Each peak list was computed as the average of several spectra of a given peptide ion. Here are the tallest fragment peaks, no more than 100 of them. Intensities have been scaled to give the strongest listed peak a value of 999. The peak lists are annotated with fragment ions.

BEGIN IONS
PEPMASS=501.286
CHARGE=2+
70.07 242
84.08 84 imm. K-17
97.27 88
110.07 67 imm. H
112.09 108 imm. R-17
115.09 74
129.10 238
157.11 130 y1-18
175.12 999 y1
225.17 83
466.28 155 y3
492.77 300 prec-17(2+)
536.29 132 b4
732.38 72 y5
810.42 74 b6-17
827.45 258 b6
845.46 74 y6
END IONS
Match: RLHEYKR
How sure: likely
Other possibilities: RIHEYKR, long shot
These differ only by I and L, which have the same mass.

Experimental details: Taxon: Escherichia coli. Fragmentation was done with HCD.